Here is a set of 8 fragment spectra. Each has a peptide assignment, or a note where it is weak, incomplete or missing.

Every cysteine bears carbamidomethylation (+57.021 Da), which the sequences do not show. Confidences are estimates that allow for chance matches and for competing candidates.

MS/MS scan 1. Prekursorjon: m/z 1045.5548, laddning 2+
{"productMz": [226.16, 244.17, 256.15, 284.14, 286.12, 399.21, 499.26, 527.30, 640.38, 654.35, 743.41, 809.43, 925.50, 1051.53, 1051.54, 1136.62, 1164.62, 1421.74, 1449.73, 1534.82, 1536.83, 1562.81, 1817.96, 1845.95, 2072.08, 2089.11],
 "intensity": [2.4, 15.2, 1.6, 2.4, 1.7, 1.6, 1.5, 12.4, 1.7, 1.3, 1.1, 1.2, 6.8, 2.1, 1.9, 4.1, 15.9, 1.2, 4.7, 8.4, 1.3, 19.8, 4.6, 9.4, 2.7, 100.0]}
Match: RAEAAPAAAAGGGIPGMLPWPK isolated at M+1
Conf.: highly likely, 90%
Modifications: none; Theoretical neutral mass: 2088.0939 Da; Explained intensity: 95%; Bonds covered: 7 of 21; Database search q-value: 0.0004
Peak identities: 2089.11 precursor+, 1562.81 b18+, 1164.62 b14+, 244.17 y2+, 527.30 y4+, 1845.95 b20+, 1534.82 a18+, 925.50 y8+, 1449.73 b17+, 1817.96 a20+, 1136.62 a14+, 226.16 y2-H2O+, 1051.53 b13+, 286.12 internal PGM, 640.38 y5+, 399.21 internal IPGM, 499.26 b5+, 1421.74 a17+, 809.43 b9+

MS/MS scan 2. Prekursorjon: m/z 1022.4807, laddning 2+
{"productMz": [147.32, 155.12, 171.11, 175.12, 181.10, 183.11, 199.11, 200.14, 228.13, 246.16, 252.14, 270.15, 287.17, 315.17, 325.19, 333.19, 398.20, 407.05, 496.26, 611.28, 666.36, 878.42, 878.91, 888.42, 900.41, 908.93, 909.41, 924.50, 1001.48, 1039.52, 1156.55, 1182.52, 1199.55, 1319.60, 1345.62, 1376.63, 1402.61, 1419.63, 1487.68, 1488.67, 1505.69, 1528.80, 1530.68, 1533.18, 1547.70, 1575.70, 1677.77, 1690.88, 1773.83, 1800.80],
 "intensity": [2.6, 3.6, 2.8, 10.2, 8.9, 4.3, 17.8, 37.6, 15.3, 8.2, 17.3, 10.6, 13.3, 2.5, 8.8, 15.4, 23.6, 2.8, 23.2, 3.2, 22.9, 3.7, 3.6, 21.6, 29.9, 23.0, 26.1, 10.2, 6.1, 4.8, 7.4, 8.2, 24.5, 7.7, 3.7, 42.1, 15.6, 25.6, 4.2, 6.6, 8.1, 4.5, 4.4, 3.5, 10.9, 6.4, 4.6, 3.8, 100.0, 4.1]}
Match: NLPTAQGYCDSK(carb)GLYSAR
Conf.: highly likely, 85%
Modifications: carbamylation on K12; Theoretical neutral mass: 2042.9480 Da; Explained intensity: 55%; Bonds covered: 12 of 17; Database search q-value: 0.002
Peak identities: 200.14 a2+, 900.41 y16-NH3++, 1419.63 y12+, 1199.55 y10+, 398.20 internal PTAQ, 496.26 y4+, 908.93 y16++, 666.36 y6+, 199.11 internal PT, 252.14 internal PTA-H2O, 1402.61 y12-NH3+, 333.19 y3+, 228.13 b2+, 1547.70 y13+, 270.15 internal PTA, 175.12 y1+, 924.50 y8+, 181.10 internal PT-H2O, 325.19 b3+, 1182.52 y10-NH3+, 246.16 y2+, 1039.52 y9+, 171.11 internal GL

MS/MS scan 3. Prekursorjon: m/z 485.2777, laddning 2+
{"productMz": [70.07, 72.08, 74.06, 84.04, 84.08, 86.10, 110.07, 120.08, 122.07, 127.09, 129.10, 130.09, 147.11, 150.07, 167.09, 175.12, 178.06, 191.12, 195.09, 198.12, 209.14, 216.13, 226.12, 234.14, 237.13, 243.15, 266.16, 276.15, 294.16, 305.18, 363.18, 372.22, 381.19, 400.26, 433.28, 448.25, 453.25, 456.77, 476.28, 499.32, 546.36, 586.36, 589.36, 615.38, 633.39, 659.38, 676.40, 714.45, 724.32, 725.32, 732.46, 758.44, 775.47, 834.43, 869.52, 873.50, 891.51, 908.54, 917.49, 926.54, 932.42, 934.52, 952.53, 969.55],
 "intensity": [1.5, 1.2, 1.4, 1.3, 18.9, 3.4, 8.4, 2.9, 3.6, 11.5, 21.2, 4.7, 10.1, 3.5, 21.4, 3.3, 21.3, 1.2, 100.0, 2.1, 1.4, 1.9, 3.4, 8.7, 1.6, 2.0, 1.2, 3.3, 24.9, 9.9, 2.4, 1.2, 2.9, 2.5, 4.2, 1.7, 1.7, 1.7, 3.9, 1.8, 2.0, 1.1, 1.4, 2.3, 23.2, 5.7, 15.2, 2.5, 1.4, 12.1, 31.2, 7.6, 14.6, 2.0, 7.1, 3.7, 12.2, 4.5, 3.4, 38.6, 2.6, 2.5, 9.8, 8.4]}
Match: GHVSIK(carb)ASK
Conf.: more likely than not, 80%
Peak identities: 195.09 b2+, 294.16 b3+, 167.09 a2+, 129.10 y1-H2O+, 84.08 imm K-NH3, 676.40 y6+, 775.47 y7+, 147.11 y1+, 305.18 y3+, 234.14 y2+, 110.07 imm H, 969.55 precursor+, 758.44 y7-NH3+, 659.38 y6-NH3+, 130.09 y1-NH3+, 476.28 y4+, 86.10 imm L/I, 276.15 b3-H2O+, 381.19 b4+, 363.18 b4-H2O+, 243.15 internal K(carb)A, 216.13 y2-H2O+, 448.25 y8-NH3++, 456.77 y8++, 237.13 internal HV, 209.14 internal HV-CO, 589.36 y5+, 266.16 a3+, 72.08 imm V, 372.22 internal SIK(carb)

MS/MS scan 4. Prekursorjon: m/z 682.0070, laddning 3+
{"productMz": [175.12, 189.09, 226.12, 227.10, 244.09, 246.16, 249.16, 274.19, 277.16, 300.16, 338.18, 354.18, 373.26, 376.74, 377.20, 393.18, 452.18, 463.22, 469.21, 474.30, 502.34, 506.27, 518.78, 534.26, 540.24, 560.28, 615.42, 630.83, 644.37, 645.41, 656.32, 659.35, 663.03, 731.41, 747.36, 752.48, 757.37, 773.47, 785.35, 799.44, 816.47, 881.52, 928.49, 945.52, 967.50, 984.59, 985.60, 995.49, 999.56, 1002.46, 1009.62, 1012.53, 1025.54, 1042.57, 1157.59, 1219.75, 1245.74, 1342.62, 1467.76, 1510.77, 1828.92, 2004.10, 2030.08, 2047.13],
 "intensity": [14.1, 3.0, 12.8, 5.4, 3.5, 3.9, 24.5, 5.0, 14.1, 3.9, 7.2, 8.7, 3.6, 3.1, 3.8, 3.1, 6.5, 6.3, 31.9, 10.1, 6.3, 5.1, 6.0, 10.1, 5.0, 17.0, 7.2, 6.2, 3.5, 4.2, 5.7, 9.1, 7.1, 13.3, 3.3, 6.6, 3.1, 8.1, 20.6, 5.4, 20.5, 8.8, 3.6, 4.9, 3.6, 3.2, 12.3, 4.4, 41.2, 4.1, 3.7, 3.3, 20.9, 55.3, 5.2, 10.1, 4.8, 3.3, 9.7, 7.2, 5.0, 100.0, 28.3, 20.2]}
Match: YLADAPQQDPEGNK(carb)TVVR
Conf.: highly likely, 90%
Modifications: carbamylation on K14; Theoretical neutral mass: 2043.0021 Da; Explained intensity: 36%; Bonds covered: 11 of 17; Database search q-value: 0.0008
Peak identities: 1042.57 y9+, 469.21 internal PQQD, 249.16 a2+, 1025.54 y9-NH3+, 816.47 y7+, 277.16 b2+, 175.12 y1+, 474.30 y4+, 534.26 b5+, 354.18 internal PQQ, 1510.77 y13+, 463.22 b4+, 799.44 y7-NH3+, 1157.59 y10+, 274.19 y2+, 645.41 y5+, 1002.46 b9+, 300.16 internal LAD, 928.49 y8-NH3+, 373.26 y3+

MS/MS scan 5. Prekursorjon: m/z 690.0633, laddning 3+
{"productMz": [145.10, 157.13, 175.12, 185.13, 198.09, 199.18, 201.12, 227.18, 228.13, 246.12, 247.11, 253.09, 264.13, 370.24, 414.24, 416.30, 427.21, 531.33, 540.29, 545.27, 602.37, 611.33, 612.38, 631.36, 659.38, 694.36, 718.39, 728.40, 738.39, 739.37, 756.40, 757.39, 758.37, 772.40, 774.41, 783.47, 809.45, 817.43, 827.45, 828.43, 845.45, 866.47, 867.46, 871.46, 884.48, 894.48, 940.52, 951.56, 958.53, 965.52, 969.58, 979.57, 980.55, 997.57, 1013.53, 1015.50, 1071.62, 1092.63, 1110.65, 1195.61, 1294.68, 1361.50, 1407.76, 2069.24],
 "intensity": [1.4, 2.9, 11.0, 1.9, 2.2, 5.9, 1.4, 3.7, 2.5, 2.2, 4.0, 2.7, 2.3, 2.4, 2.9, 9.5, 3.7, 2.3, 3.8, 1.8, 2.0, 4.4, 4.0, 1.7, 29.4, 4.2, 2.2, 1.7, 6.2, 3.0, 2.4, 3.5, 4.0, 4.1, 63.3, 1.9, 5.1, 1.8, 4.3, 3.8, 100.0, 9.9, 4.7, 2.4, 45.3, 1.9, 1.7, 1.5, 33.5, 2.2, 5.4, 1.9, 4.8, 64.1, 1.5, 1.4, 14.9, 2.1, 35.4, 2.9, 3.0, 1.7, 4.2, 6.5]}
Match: KIQEINTGILIAN(deam)GADLKR
Conf.: almost certain, 99%
Modifications: deamidation on N13; Theoretical neutral mass: 2067.1688 Da; Explained intensity: 82%; Bonds covered: 12 of 18; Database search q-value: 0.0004
Peak identities: 845.45 y8+, 997.57 b9+, 774.41 y7+, 884.48 b8+, 1110.65 b10+, 958.53 y9+, 659.38 y6+, 1071.62 y10+, 175.12 y1+, 866.47 b8-H2O+, 416.30 y3+, 199.18 internal IL-CO, 969.58 a9+, 809.45 b7-H2O+, 980.55 b9-NH3+, 867.46 b8-NH3+, 227.18 internal IL, 757.39 y7-NH3+, 414.24 b7++, 157.13 internal IA-CO, 228.13 internal IN, 370.24 b3+, 756.40 y7-H2O+, 531.33 y4+, 602.37 y5+, 185.13 internal IA, 979.57 b9-H2O+, 940.52 y9-H2O+

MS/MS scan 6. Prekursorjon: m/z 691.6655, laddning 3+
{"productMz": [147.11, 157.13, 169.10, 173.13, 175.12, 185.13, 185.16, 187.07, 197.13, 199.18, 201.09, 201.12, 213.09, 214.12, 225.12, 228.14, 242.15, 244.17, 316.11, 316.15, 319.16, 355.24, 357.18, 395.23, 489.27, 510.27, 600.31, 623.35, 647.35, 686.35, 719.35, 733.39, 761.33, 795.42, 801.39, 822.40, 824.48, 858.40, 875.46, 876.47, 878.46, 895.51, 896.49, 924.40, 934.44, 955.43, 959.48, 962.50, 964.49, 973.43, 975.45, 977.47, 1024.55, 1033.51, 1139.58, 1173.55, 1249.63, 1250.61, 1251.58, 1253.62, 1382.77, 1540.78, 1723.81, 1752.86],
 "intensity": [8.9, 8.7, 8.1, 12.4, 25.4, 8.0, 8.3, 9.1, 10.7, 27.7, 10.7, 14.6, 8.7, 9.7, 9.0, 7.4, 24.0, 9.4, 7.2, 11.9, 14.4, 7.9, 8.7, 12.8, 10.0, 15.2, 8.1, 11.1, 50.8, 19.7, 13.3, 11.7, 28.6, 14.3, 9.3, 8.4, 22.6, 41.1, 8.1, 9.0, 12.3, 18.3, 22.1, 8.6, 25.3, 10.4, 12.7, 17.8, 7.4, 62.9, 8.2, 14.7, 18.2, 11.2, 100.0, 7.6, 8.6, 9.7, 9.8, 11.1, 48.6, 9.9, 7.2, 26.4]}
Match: M(ox)QASGAQAYLVNTGWNGTGK isolated at M+3
Conf.: more likely than not, 70%
Peak identities: 761.33 b8+, 934.44 y9+, 719.35 y7+, 1033.51 y10+, 1250.61 b12+, 147.11 y1+, 924.40 b9+, 1723.81 y17+

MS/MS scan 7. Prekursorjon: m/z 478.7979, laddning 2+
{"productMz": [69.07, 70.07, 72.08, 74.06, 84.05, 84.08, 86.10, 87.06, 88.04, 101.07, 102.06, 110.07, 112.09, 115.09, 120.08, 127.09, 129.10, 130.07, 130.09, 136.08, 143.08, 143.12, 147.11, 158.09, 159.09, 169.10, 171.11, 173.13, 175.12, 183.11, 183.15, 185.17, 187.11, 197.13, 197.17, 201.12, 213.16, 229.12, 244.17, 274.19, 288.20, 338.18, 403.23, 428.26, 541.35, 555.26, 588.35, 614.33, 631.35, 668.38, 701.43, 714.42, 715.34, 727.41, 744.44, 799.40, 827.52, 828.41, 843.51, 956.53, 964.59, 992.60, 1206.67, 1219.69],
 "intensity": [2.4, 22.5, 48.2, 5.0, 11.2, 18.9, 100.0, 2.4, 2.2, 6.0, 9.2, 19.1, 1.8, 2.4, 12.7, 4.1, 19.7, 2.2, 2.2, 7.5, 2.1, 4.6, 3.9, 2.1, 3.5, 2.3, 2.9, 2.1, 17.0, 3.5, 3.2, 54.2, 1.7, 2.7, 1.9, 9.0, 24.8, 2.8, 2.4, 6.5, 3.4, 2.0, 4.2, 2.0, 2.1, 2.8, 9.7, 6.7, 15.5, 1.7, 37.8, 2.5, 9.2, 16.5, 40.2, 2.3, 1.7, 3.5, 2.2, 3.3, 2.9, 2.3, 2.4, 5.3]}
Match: LVLGK(carb)EVR
Conf.: highly likely, 90%
Modifications: carbamylation on K5; Theoretical neutral mass: 955.5815 Da; Explained intensity: 60%; Bonds covered: 6 of 7; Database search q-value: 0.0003
Peak identities: 86.10 imm L/I, 185.17 a2+, 72.08 imm V, 744.44 y6+, 213.16 b2+, 175.12 y1+, 727.41 y6-NH3+, 631.35 y5+, 84.05 imm E-H2O, 102.06 imm E, 201.12 internal EV-CO, 614.33 y5-NH3+, 274.19 y2+, 143.12 internal LG-CO, 403.23 y3+, 171.11 internal LG, 229.12 internal EV, 843.51 y7+, 158.09 y1-NH3+, 112.09 imm R-NH3

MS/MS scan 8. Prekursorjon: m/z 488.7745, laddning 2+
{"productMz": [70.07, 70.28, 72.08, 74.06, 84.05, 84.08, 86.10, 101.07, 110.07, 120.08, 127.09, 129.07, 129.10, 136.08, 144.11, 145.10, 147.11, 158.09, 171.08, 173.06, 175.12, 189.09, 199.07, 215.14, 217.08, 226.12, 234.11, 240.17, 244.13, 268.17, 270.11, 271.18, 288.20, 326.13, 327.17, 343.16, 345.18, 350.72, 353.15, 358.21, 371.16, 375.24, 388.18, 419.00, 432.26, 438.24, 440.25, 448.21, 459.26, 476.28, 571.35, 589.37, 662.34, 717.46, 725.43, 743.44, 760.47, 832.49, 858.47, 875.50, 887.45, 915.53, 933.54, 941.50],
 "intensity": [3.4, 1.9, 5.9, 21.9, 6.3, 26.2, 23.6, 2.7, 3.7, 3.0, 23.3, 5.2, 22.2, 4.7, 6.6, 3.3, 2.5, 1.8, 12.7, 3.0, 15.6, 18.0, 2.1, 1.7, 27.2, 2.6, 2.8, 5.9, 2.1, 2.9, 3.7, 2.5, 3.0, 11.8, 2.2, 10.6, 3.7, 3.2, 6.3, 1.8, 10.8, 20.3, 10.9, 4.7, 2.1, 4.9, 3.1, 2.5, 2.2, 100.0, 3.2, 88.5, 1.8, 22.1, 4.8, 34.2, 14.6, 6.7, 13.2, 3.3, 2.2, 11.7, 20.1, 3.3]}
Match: TDK(carb)LTSLR
Conf.: highly likely, 90%
Modifications: carbamylation on K3; Theoretical neutral mass: 975.5349 Da; Explained intensity: 60%; Bonds covered: 7 of 7; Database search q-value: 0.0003
Peak identities: 476.28 y4+, 589.37 y5+, 743.44 y6-NH3+, 217.08 b2+, 86.10 imm L/I, 74.06 a1+, 375.24 y3+, 189.09 a2+, 175.12 y1+, 760.47 y6+, 858.47 y7-NH3+, 388.18 b3+, 371.16 b3-NH3+, 345.18 b6++, 875.50 y7+, 571.35 y5-H2O+, 288.20 y2+, 271.18 y2-NH3+, 199.07 b2-H2O+, 358.21 y3-NH3+, 158.09 y1-NH3+, 215.14 internal LT

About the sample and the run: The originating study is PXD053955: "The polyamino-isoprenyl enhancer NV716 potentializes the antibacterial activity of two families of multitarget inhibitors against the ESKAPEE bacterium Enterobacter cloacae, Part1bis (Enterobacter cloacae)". organism=Enterobacter cloacae. Digested with trypsin. Instrument used: Q Exactive Plus. Multiply charged fragments may be listed at their singly charged m/z, since the data were charge-deconvoluted.